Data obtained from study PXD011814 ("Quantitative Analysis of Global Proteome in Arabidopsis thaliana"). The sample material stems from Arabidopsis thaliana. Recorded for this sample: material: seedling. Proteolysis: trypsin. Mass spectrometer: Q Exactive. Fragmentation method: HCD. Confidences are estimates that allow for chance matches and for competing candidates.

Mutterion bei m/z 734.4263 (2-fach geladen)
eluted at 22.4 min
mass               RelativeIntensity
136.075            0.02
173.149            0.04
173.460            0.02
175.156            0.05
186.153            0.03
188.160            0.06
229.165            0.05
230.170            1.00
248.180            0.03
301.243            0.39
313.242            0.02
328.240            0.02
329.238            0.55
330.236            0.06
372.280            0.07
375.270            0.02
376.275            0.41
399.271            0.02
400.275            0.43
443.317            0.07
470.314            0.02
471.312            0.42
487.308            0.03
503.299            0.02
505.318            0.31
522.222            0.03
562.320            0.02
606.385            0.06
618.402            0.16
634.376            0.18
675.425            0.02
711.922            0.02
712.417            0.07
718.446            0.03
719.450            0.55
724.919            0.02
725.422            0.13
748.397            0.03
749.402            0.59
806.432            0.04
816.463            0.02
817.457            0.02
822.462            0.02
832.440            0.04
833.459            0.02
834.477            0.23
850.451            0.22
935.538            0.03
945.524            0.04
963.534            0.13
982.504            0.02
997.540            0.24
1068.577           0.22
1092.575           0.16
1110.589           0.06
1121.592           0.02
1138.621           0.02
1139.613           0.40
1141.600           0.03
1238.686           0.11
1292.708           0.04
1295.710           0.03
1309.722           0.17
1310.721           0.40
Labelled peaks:
y1 +K(tmt) 376.275
y2 +E 505.318
y3 +I 618.402
y4 +T 719.450
y5 +D 834.477
y6 +Y 997.540
y7 +A 1068.577
y8 +A 1139.613
b1 +(tmt)-V 329.238
b2 +A 400.275
b3 +A 471.312
b4 +Y 634.376
b5 +D 749.402
b6 +T 850.451
b7 +I 963.534
b8 +E 1092.575
y2-H2O 487.308
y5-H2O 816.463
y5-NH3 817.457
b6-H2O 832.440
b7-H2O 945.524
a1 301.243
a2 372.280
a3 443.317
a4 606.385
a7 935.538
parent-H2O^2 725.422
immonium Y 136.075
whole tag 230.170
Best candidate: (tmt)-VAAYDTIEK(tmt) (prob. 99%)
Mods: a TMT 6/10/11-plex tag on the N-terminus and a TMT 6/10/11-plex tag on K9; Formula: C61[13C]8H112N12[15N]2O20; Share of listed intensity explained: 81%; Bond coverage: 8 of 8